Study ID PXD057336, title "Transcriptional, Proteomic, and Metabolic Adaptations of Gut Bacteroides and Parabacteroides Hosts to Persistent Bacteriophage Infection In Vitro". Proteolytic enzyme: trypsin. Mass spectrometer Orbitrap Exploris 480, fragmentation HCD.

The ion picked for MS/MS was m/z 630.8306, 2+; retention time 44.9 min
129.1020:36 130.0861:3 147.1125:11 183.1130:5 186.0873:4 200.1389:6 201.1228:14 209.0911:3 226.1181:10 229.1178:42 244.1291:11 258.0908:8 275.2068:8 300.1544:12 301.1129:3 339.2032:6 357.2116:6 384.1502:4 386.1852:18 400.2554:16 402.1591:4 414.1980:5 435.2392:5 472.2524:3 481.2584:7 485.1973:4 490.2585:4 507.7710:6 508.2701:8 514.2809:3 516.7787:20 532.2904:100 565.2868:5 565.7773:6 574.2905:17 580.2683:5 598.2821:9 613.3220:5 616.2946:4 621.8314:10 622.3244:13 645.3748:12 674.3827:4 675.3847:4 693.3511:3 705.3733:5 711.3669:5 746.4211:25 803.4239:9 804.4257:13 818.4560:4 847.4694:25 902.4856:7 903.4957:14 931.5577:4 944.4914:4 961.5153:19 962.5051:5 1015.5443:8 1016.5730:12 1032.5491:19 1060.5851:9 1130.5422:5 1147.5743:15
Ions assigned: 129.1020 y1-H2O+ | 130.0861 y1-NH3+ | 147.1125 y1+ | 186.0873 internal AN | 201.1228 a2+ | 229.1178 b2+ | 258.0908 internal PC[Carbamidomethyl] | 275.2068 y2+ | 300.1544 b3+ | 301.1129 internal DAN | 386.1852 internal PC[Carbamidomethyl]K | 402.1591 internal DANT | 414.1980 b4+ | 435.2392 y3+ | 472.2524 y8-H2O++ | 481.2584 y8++ | 507.7710 y9-H2O++ | 508.2701 y9-NH3++ | 514.2809 y4-H2O+ | 516.7787 y9++ | 532.2904 y4+ | 565.2868 y10-H2O++ | 565.7773 y10-NH3++ | 574.2905 y10++ | 598.2821 b6-H2O+ | 616.2946 b6+ | 621.8314 precursor-H2O++ | 622.3244 precursor-NH3++ | 645.3748 y5+ | 711.3669 b7-H2O+ | 746.4211 y6+ | 847.4694 y7+ | 944.4914 y8-NH3+ | 961.5153 y8+ | 1032.5491 y9+ | 1130.5422 y10-NH3+ | 1147.5743 y10+
Putative peptide: IDANTTIPC[Carbamidomethyl]KK (99%)
Calculated mass: 1259.6544 Da | Precursor error: -6.1 ppm | Matched intensity: 73% | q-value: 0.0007 | Organism: Bacteroides intestinalis | Neutral mass: 1259.647 Da | Order not shown by the fragments: none